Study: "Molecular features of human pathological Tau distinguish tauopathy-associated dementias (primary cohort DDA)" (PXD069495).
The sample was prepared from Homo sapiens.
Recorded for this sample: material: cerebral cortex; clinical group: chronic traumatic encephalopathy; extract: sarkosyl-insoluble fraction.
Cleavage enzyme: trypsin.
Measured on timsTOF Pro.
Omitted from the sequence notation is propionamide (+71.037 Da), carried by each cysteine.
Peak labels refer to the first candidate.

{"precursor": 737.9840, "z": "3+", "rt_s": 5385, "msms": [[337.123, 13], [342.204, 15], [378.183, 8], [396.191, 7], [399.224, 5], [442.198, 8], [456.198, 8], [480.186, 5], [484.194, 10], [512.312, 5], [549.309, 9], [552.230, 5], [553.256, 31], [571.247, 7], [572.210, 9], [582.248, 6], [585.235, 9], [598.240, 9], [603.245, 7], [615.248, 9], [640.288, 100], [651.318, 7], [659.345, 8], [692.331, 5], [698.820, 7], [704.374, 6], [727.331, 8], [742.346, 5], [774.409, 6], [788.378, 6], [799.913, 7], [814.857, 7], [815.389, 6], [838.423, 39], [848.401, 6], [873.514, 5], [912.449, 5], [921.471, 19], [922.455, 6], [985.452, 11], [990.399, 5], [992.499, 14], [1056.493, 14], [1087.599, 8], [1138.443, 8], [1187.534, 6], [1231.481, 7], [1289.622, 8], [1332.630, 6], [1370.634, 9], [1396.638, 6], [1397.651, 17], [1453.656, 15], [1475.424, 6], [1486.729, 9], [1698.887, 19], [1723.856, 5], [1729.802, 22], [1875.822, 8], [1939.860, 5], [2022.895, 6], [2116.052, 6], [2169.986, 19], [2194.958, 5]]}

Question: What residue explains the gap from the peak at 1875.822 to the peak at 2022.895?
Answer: Between the peaks lies a gap of 147.073, matching phenylalanine (F), for which the residue mass is 147.068.

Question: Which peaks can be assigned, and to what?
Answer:
y4: 553.256
y5: 640.288
y7: 838.423
y8: 985.452
y9: 1056.493
y12: 1396.638
y12++: 698.820
y13: 1453.656
y13++: 727.331
y16: 1875.822
y17: 2022.895
b2: 337.123
b3: 484.194
b4: 585.235
y9-CH4SO: 992.499
y12-CH4SO: 1332.630
b9-H2O: 1138.443
a3: 456.198
int(FFT-H2O): 378.183
int(FFT): 396.191

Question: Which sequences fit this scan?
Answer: (ac)-M(ox)FFTCGPNEAM(ox)VVSGFCR
Match confidence: near certain, 99%
Lower-ranked matches: none close

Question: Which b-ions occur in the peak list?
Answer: b2, b3 and b4.